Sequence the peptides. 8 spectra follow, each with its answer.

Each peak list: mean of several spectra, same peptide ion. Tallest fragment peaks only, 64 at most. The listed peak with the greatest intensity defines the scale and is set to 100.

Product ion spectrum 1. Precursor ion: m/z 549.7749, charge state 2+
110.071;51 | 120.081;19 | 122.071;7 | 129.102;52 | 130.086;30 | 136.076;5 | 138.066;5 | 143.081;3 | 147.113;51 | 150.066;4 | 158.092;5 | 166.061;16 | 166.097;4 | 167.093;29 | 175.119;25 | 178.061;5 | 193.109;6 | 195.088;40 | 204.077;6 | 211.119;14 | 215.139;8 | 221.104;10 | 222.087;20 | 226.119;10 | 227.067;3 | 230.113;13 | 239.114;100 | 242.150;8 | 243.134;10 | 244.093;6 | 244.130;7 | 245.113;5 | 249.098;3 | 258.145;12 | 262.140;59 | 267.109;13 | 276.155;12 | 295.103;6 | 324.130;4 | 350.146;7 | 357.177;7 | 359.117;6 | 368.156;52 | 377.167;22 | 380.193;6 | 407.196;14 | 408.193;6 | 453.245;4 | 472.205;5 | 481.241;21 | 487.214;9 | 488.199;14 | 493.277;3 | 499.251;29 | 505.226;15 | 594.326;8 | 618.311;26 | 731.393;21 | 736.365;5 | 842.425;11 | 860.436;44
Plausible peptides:
1) THEILQDDK | 99%
Annotated peaks:
110.071;51 imm(H) | 120.081;19 ? | 122.071;7 ? | 129.102;52 y1-H2O | 130.086;30 y1-NH3 | 136.076;5 ? | 138.066;5 ? | 143.081;3 ? | 147.113;51 y1 | 150.066;4 ? | 158.092;5 ? | 166.061;16 ? | 166.097;4 ? | 167.093;29 ? | 175.119;25 ? | 178.061;5 ? | 193.109;6 ? | 195.088;40 ? | 204.077;6 ? | 211.119;14 a2 | 215.139;8 int(EI-CO) | 221.104;10 b2-H2O | 222.087;20 ? | 226.119;10 ? | 227.067;3 ? | 230.113;13 ? | 239.114;100 b2 | 242.150;8 int(LQ) | 243.134;10 int(EI) | 244.093;6 int(QD) | 244.130;7 y2-H2O | 245.113;5 y2-NH3 | 249.098;3 int(HE-H2O) | 258.145;12 ? | 262.140;59 y2 | 267.109;13 int(HE) | 276.155;12 ? | 295.103;6 ? | 324.130;4 ? | 350.146;7 b3-H2O | 357.177;7 int(LQD) | 359.117;6 int(QDD) | 368.156;52 b3 | 377.167;22 y3 | 380.193;6 int(HEI) | 407.196;14 ? | 408.193;6 ? | 453.245;4 a4 | 472.205;5 int(LQDD) | 481.241;21 b4 | 487.214;9 y4-H2O | 488.199;14 y4-NH3 | 493.277;3 int(HEIL) | 499.251;29 y8++ | 505.226;15 y4 | 594.326;8 b5 | 618.311;26 y5 | 731.393;21 y6 | 736.365;5 ? | 842.425;11 y7-H2O | 860.436;44 y7

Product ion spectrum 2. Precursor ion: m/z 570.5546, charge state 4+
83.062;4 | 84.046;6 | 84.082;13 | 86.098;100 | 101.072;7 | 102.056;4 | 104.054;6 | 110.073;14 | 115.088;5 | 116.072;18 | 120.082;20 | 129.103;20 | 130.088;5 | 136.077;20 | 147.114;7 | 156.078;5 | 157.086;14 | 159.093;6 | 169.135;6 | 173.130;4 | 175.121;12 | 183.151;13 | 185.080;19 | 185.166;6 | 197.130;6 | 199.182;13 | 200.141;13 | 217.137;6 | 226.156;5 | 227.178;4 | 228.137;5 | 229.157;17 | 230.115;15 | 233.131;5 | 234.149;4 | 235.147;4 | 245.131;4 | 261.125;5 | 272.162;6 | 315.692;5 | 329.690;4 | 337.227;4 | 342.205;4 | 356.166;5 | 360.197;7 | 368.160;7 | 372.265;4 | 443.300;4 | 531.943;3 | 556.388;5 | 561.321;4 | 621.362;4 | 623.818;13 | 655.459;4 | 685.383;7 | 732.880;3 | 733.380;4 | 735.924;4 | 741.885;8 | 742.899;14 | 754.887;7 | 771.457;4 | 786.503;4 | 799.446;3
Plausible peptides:
1) SRFGLPIYVPEREASMLASR | 90%
Annotated peaks:
83.062;4 ? | 84.046;6 imm(E-H2O) | 84.082;13 ? | 86.098;100 imm(L/I) | 101.072;7 ? | 102.056;4 imm(E) | 104.054;6 imm(M) | 110.073;14 ? | 115.088;5 ? | 116.072;18 ? | 120.082;20 imm(F) | 129.103;20 ? | 130.088;5 ? | 136.077;20 imm(Y) | 147.114;7 ? | 156.078;5 ? | 157.086;14 ? | 159.093;6 ? | 169.135;6 ? | 173.130;4 ? | 175.121;12 y1 | 183.151;13 ? | 185.080;19 ? | 185.166;6 ? | 197.130;6 ? | 199.182;13 ? | 200.141;13 ? | 217.137;6 ? | 226.156;5 ? | 227.178;4 ? | 228.137;5 ? | 229.157;17 ? | 230.115;15 ? | 233.131;5 ? | 234.149;4 ? | 235.147;4 ? | 245.131;4 ? | 261.125;5 ? | 272.162;6 int(LAS) | 315.692;5 ? | 329.690;4 b6++ | 337.227;4 ? | 342.205;4 ? | 356.166;5 ? | 360.197;7 int(YVP) | 368.160;7 ? | 372.265;4 ? | 443.300;4 ? | 531.943;3 ? | 556.388;5 ? | 561.321;4 b5 | 621.362;4 ? | 623.818;13 y11++ | 655.459;4 ? | 685.383;7 ? | 732.880;3 ? | 733.380;4 ? | 735.924;4 ? | 741.885;8 ? | 742.899;14 ? | 754.887;7 y13++ | 771.457;4 b7 | 786.503;4 ? | 799.446;3 ?

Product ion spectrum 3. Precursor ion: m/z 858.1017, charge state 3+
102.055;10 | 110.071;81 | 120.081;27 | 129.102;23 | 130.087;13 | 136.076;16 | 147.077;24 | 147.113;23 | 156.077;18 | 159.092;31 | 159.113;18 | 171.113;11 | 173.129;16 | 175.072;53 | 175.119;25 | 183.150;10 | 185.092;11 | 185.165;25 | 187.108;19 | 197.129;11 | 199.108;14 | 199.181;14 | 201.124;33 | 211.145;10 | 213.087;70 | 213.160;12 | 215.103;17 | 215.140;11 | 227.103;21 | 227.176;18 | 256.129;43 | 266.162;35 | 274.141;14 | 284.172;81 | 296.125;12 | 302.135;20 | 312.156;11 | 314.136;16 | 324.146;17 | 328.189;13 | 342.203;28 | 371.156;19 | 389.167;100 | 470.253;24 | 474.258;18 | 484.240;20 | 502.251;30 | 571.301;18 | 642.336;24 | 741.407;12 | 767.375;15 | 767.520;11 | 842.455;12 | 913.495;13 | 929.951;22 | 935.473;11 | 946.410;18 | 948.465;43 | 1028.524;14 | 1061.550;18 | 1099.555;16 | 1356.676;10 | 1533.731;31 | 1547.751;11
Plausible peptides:
1) SSVDILVPDLPESVADATVATWHK, carrying a sodium ion in place of a proton (+21.982 Da) at an undetermined site | 99%
Annotated peaks:
102.055;10 ? | 110.071;81 imm(H) | 120.081;27 ? | 129.102;23 y1-H2O | 130.087;13 y1-NH3 | 136.076;16 ? | 147.077;24 a2 | 147.113;23 y1 | 156.077;18 ? | 159.092;31 imm(W) | 159.113;18 int(SV-CO) | 171.113;11 int(VA) | 173.129;16 int(TV-CO) | 175.072;53 b2 | 175.119;25 ? | 183.150;10 int(LP-CO) | 185.092;11 int(PD-CO) | 185.165;25 int(LV-CO) | 187.108;19 int(SV) | 197.129;11 int(VP) | 199.108;14 ? | 199.181;14 int(IL-CO) | 201.124;33 int(TV) | 211.145;10 int(LP) | 213.087;70 int(PD) | 213.160;12 int(LV) | 215.103;17 int(VD) | 215.140;11 ? | 227.103;21 ? | 227.176;18 int(IL) | 256.129;43 b3-H2O | 266.162;35 y2-H2O | 274.141;14 b3 | 284.172;81 y2 | 296.125;12 ? | 302.135;20 int(SVD) | 312.156;11 int(VPD) | 314.136;16 ? | 324.146;17 int(WH) | 328.189;13 int(VDI) | 342.203;28 int(DIL) | 371.156;19 b4-H2O | 389.167;100 b4 | 470.253;24 y3 | 474.258;18 a5 | 484.240;20 b5-H2O | 502.251;30 b5 | 571.301;18 y4 | 642.336;24 y5 | 741.407;12 y6 | 767.375;15 y14++ | 767.520;11 ? | 842.455;12 y7 | 913.495;13 y8 | 929.951;22 y17++ | 935.473;11 ? | 946.410;18 ? | 948.465;43 ? | 1028.524;14 y9 | 1061.550;18 ? | 1099.555;16 y10 | 1356.676;10 b13-H2O | 1533.731;31 y14 | 1547.751;11 ?

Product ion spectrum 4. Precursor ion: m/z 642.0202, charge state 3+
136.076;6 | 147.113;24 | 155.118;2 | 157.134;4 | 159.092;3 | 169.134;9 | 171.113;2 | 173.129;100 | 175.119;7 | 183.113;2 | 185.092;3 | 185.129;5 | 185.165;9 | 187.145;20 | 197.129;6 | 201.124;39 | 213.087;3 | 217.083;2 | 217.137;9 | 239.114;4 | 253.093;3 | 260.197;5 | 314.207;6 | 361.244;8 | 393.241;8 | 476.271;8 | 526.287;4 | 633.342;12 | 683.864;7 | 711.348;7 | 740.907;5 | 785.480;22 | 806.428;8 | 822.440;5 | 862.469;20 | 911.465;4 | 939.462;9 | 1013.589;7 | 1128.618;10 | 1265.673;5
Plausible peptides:
1) TVLMLTHDVEPVIDTLK | 99%
Annotated peaks:
136.076;6 ? | 147.113;24 y1 | 155.118;2 ? | 157.134;4 ? | 159.092;3 ? | 169.134;9 int(PV-CO) | 171.113;2 ? | 173.129;100 a2 | 175.119;7 ? | 183.113;2 b2-H2O | 185.092;3 ? | 185.129;5 ? | 185.165;9 ? | 187.145;20 ? | 197.129;6 int(PV) | 201.124;39 b2 | 213.087;3 ? | 217.083;2 int(DT) | 217.137;9 ? | 239.114;4 int(TH) | 253.093;3 int(HD) | 260.197;5 y2 | 314.207;6 b3 | 361.244;8 y3 | 393.241;8 y7++ | 476.271;8 y4 | 526.287;4 int(PVIDT) | 633.342;12 y11++ | 683.864;7 y12++ | 711.348;7 ? | 740.907;5 ? | 785.480;22 y7 | 806.428;8 ? | 822.440;5 ? | 862.469;20 y15++ | 911.465;4 b8 | 939.462;9 ? | 1013.589;7 y9 | 1128.618;10 y10 | 1265.673;5 y11

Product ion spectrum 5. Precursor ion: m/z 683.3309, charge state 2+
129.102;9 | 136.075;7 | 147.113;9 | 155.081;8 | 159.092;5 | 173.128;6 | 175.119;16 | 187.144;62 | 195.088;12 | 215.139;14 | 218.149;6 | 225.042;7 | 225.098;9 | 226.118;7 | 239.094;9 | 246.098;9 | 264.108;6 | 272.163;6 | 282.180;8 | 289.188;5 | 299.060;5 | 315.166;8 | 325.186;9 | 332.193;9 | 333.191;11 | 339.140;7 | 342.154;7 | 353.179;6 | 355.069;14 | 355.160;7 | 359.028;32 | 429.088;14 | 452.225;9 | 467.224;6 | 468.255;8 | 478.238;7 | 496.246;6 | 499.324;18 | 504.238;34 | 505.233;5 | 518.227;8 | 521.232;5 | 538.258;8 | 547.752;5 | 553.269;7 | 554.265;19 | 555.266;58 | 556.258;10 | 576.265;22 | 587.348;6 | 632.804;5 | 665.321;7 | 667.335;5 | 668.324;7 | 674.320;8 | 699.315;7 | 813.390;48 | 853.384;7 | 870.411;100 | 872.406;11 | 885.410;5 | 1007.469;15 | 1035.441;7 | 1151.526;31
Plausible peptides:
1) TIGSHGPTYYNR | 99%
Annotated peaks:
129.102;9 ? | 136.075;7 imm(Y) | 147.113;9 ? | 155.081;8 int(GP) | 159.092;5 ? | 173.128;6 ? | 175.119;16 y1 | 187.144;62 a2 | 195.088;12 int(HG) | 215.139;14 b2 | 218.149;6 ? | 225.042;7 ? | 225.098;9 int(SH) | 226.118;7 ? | 239.094;9 ? | 246.098;9 ? | 264.108;6 ? | 272.163;6 b3 | 282.180;8 ? | 289.188;5 ? | 299.060;5 ? | 315.166;8 ? | 325.186;9 ? | 332.193;9 ? | 333.191;11 ? | 339.140;7 int(GSHG) | 342.154;7 ? | 353.179;6 ? | 355.069;14 ? | 355.160;7 ? | 359.028;32 ? | 429.088;14 ? | 452.225;9 y3 | 467.224;6 ? | 468.255;8 a5 | 478.238;7 b5-H2O | 496.246;6 b5 | 499.324;18 ? | 504.238;34 y8++ | 505.233;5 ? | 518.227;8 ? | 521.232;5 ? | 538.258;8 ? | 547.752;5 y9++ | 553.269;7 b6 | 554.265;19 ? | 555.266;58 ? | 556.258;10 ? | 576.265;22 y10++ | 587.348;6 ? | 632.804;5 y11++ | 665.321;7 ? | 667.335;5 ? | 668.324;7 ? | 674.320;8 parent-H2O++ | 699.315;7 y5-NH3 | 813.390;48 y6 | 853.384;7 y7-NH3 | 870.411;100 y7 | 872.406;11 ? | 885.410;5 ? | 1007.469;15 y8 | 1035.441;7 ? | 1151.526;31 y10

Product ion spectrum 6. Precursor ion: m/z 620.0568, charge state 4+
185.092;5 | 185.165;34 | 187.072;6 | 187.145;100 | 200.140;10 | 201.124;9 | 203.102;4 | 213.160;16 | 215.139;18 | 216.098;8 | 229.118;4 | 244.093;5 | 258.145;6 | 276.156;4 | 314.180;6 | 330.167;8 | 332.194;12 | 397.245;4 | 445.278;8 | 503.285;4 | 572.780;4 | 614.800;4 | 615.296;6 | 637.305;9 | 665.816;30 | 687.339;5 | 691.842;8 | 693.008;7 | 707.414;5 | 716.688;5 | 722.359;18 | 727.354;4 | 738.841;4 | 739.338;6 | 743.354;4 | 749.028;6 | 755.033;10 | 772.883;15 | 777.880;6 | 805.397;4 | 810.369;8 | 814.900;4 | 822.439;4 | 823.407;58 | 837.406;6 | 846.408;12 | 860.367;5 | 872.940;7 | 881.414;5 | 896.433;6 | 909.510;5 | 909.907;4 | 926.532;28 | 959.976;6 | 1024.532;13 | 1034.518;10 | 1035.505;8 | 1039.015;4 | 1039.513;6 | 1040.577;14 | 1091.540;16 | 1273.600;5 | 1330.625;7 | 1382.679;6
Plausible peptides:
1) TLDAGTGAVHTAPGHGPDDYVIGQK | 99%
Annotated peaks:
185.092;5 ? | 185.165;34 int(VI-CO) | 187.072;6 int(DA) | 187.145;100 a2 | 200.140;10 ? | 201.124;9 int(LD-CO) | 203.102;4 ? | 213.160;16 int(VI) | 215.139;18 b2 | 216.098;8 int(GTG) | 229.118;4 int(LD) | 244.093;5 int(DAG) | 258.145;6 y2-NH3 | 276.156;4 ? | 314.180;6 y3-H2O | 330.167;8 b3 | 332.194;12 y3 | 397.245;4 ? | 445.278;8 y4 | 503.285;4 ? | 572.780;4 ? | 614.800;4 y11++ | 615.296;6 y11++ isotope | 637.305;9 ? | 665.816;30 ? | 687.339;5 b8 | 691.842;8 y13++ | 693.008;7 y21+++ | 707.414;5 y6 | 716.688;5 y22+++ | 722.359;18 b16++ | 727.354;4 y14++ | 738.841;4 ? | 739.338;6 ? | 743.354;4 ? | 749.028;6 ? | 755.033;10 y23+++ | 772.883;15 ? | 777.880;6 y15++ | 805.397;4 ? | 810.369;8 ? | 814.900;4 ? | 822.439;4 y7 | 823.407;58 ? | 837.406;6 y16-H2O++ | 846.408;12 y16++ | 860.367;5 ? | 872.940;7 ? | 881.414;5 ? | 896.433;6 ? | 909.510;5 ? | 909.907;4 ? | 926.532;28 ? | 959.976;6 y19++ | 1024.532;13 ? | 1034.518;10 y9 | 1035.505;8 y9 isotope | 1039.015;4 y21++ | 1039.513;6 y21++ isotope | 1040.577;14 ? | 1091.540;16 y10 | 1273.600;5 ? | 1330.625;7 ? | 1382.679;6 y13

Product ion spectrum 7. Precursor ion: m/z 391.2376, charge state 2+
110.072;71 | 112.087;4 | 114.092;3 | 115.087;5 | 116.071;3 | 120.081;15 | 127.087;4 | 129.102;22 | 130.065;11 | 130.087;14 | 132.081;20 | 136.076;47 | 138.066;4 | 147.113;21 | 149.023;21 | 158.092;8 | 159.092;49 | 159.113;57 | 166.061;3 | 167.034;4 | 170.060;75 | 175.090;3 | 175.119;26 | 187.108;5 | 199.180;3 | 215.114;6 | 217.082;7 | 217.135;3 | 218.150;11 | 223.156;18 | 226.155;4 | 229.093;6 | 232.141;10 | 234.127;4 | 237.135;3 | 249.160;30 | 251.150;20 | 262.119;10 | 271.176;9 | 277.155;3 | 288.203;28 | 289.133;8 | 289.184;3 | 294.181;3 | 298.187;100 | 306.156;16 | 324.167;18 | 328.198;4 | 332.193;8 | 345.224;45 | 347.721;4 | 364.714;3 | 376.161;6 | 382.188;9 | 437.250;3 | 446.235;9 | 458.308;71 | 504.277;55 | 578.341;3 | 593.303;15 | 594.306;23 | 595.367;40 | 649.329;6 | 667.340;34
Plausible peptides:
1) SVHLLGR | 99%
Annotated peaks:
110.072;71 imm(H) | 112.087;4 imm(R-NH3) | 114.092;3 ? | 115.087;5 ? | 116.071;3 ? | 120.081;15 ? | 127.087;4 ? | 129.102;22 ? | 130.065;11 ? | 130.087;14 ? | 132.081;20 ? | 136.076;47 ? | 138.066;4 ? | 147.113;21 ? | 149.023;21 ? | 158.092;8 y1-NH3 | 159.092;49 ? | 159.113;57 a2 | 166.061;3 ? | 167.034;4 ? | 170.060;75 ? | 175.090;3 ? | 175.119;26 y1 | 187.108;5 b2 | 199.180;3 ? | 215.114;6 y2-NH3 | 217.082;7 ? | 217.135;3 ? | 218.150;11 ? | 223.156;18 int(HL-CO) | 226.155;4 ? | 229.093;6 ? | 232.141;10 y2 | 234.127;4 ? | 237.135;3 int(VH) | 249.160;30 ? | 251.150;20 int(HL) | 262.119;10 ? | 271.176;9 ? | 277.155;3 ? | 288.203;28 ? | 289.133;8 ? | 289.184;3 ? | 294.181;3 ? | 298.187;100 y5++ | 306.156;16 b3-H2O | 324.167;18 b3 | 328.198;4 y3-NH3 | 332.193;8 ? | 345.224;45 y3 | 347.721;4 y6++ | 364.714;3 ? | 376.161;6 ? | 382.188;9 ? | 437.250;3 b4 | 446.235;9 ? | 458.308;71 y4 | 504.277;55 ? | 578.341;3 y5-NH3 | 593.303;15 ? | 594.306;23 ? | 595.367;40 y5 | 649.329;6 ? | 667.340;34 ?

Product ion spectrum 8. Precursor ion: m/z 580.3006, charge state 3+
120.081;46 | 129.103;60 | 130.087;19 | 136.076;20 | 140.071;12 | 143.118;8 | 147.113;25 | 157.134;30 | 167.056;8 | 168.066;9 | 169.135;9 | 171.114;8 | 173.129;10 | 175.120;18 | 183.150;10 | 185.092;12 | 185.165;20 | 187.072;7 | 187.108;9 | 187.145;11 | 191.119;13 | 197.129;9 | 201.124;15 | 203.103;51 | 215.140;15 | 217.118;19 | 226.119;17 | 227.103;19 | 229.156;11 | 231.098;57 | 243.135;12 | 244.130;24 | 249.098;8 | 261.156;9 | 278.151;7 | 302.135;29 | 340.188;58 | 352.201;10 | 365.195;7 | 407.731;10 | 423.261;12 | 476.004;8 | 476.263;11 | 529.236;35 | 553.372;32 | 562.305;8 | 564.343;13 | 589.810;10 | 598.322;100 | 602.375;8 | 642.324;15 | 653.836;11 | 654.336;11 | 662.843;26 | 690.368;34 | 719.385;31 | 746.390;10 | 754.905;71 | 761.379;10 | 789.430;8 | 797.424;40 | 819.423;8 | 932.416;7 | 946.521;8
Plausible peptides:
1) TEALEPFHPDRIASR | 99%
Annotated peaks:
120.081;46 imm(F) | 129.103;60 ? | 130.087;19 ? | 136.076;20 ? | 140.071;12 ? | 143.118;8 ? | 147.113;25 ? | 157.134;30 ? | 167.056;8 ? | 168.066;9 ? | 169.135;9 ? | 171.114;8 ? | 173.129;10 ? | 175.120;18 y1 | 183.150;10 ? | 185.092;12 ? | 185.165;20 ? | 187.072;7 ? | 187.108;9 ? | 187.145;11 ? | 191.119;13 ? | 197.129;9 ? | 201.124;15 ? | 203.103;51 a2 | 215.140;15 int(LE-CO) | 217.118;19 ? | 226.119;17 ? | 227.103;19 int(EP) | 229.156;11 ? | 231.098;57 b2 | 243.135;12 int(LE) | 244.130;24 ? | 249.098;8 ? | 261.156;9 ? | 278.151;7 ? | 302.135;29 b3 | 340.188;58 int(LEP) | 352.201;10 ? | 365.195;7 ? | 407.731;10 y7++ | 423.261;12 ? | 476.004;8 ? | 476.263;11 y8++ | 529.236;35 ? | 553.372;32 ? | 562.305;8 ? | 564.343;13 ? | 589.810;10 y10-NH3++ | 598.322;100 y10++ | 602.375;8 y5 | 642.324;15 ? | 653.836;11 y11-H2O++ | 654.336;11 y11-NH3++ | 662.843;26 y11++ | 690.368;34 ? | 719.385;31 y12++ | 746.390;10 y13-NH3++ | 754.905;71 y13++ | 761.379;10 ? | 789.430;8 ? | 797.424;40 y7-NH3 | 819.423;8 y14++ | 932.416;7 ? | 946.521;8 ?

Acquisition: The specimen is from Escherichia coli. Peptide fragmentation: HCD.